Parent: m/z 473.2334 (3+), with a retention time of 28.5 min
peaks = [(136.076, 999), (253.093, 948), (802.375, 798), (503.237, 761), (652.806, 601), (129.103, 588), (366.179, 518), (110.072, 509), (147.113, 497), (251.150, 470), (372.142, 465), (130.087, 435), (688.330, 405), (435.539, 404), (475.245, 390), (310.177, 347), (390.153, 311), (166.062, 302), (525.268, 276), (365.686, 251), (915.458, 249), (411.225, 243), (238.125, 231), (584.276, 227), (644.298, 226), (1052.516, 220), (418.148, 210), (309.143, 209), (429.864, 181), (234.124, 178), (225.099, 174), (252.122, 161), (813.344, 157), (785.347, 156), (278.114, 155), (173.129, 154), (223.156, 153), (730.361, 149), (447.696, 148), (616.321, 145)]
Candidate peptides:
1. IHDHINYNTYK - 0.99
Monoisotopic mass: 1416.6786 Da | Precursor mass error: -0.2 ppm | Explained intensity: 84% | Species: Homo sapiens | Stretches of unproven order: none
Identified fragments:
y_1	147.113
y_2	310.177
y_3	411.225
y_4	525.268
y_5	688.330
y_6	802.375
y_7	915.458
y_8	1052.516
y_9^2	584.276
y_10^2	652.806
y_10^3	435.539
b_2	251.150
b_3	366.179
b_4	503.237
b_4^2	252.122
b_5	616.321
b_6	730.361
b_6^2	365.686
y_1-H2O	129.103
y_1-NH3	130.087
y_6-NH3	785.347
y_10-NH3^2	644.298
a_2	223.156
a_4	475.245
internal HD-CO	225.099
internal HD	253.093
internal NY	278.114
internal HDH	390.153
imm H	110.072
imm Y	136.076

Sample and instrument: Sample origin: Homo sapiens. Fragmented by HCD.